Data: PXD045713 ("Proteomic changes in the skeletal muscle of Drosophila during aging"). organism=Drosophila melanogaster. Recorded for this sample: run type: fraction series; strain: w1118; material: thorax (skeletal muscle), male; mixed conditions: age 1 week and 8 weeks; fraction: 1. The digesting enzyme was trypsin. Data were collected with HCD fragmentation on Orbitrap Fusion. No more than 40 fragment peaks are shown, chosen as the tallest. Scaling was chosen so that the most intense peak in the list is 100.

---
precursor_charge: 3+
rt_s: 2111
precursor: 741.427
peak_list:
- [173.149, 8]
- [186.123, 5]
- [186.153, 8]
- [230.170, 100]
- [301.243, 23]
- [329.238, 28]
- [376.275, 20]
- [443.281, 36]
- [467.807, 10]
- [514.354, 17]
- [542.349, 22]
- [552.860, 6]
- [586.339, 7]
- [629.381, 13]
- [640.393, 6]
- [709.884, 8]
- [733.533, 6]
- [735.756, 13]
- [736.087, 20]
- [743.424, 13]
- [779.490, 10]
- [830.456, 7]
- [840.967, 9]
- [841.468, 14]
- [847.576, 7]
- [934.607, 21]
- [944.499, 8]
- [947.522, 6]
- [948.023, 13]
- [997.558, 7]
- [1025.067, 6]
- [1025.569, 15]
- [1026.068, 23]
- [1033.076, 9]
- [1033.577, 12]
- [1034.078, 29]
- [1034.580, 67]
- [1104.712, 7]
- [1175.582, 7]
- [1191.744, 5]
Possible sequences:
1. [TMT6plex]-VNVSNSNSSGISNK[TMT6plex]K[TMT6plex]: high
Mods: a TMT 6/10/11-plex tag on the N-terminus, a TMT 6/10/11-plex tag on K14 and a TMT 6/10/11-plex tag on K15
Molecular formula: C85[13C]12H167N24[15N]3O31
Calculated monoisotopic mass: 2221.2635 Da
Backbone bonds with an ion: 14 of 14
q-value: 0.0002
Protein: Bent, isoform F (bt, D1YSG0)
Position in protein: 8583-8597
Organism: Drosophila melanogaster
Measured neutral mass: 2221.259 Da
Order taken from the database: none
Peak assignments:
* 376.28 = y1
* 733.53 = y2
* 847.58 = y3
* 934.61 = y4
* 467.81 = y4^2
* 1104.71 = y6
* 552.86 = y6^2
* 1191.74 = y7
* 840.97 = y12^2
* 947.52 = y14^2
* 329.24 = b1
* 443.28 = b2
* 542.35 = b3
* 629.38 = b4
* 743.42 = b5
* 830.46 = b6
* 944.50 = b7
* 1175.58 = b10
* 301.24 = a1
* 514.35 = a3
* 735.76 = precursor-NH3^3
* 230.17 = whole tag
* 736.09 = precursor-NH3^3 M+1
* 841.47 = y12^2 M+1
* 948.02 = y14^2 M+1